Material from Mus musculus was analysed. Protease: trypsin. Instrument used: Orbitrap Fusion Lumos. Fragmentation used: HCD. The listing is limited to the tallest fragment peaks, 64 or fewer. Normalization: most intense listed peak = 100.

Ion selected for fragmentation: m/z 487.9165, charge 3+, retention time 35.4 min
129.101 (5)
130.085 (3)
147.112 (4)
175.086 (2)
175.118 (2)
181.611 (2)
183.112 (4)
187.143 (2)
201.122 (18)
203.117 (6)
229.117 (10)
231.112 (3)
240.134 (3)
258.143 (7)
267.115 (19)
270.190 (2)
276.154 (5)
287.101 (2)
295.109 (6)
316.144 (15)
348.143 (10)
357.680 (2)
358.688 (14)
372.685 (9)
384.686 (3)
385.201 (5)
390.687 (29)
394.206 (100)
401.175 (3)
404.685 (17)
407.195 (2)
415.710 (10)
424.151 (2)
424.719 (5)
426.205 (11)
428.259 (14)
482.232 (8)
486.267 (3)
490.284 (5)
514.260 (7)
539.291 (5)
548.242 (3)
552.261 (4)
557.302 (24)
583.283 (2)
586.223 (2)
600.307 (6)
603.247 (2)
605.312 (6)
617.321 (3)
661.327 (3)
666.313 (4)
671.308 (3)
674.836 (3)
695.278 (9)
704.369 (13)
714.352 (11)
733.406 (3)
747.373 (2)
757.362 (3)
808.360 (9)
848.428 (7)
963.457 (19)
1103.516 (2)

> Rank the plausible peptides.
LDLR(+0.98)DDKDTIEK
Reliability: good

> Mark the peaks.
963.457: y8, 201.122: a2, 229.117: b2, 415.710: y7-H2O++, 482.232: y8++, 258.143: y2-H2O, 848.428: y7, 605.312: y5, 490.284: y4, 424.719: y7++, 276.154: y2, 129.101: y1-H2O, 147.112: y1, 666.313: y11-NH3++, 552.261: y9-NH3++, 130.085: y1-NH3, 674.836: y11++, 733.406: y6, 617.321: y10++, 1103.516: y9-NH3

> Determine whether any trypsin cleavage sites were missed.
Count: 1. Location: after K7.

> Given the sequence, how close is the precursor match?
With a calculated m/z of 487.9192, the error comes to -5.6 ppm.

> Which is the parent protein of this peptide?
Ras-related C3 botulinum toxin substrate 1 (Rac1, P63001), residues 117 to 128; number of other genes with the same peptide: 1.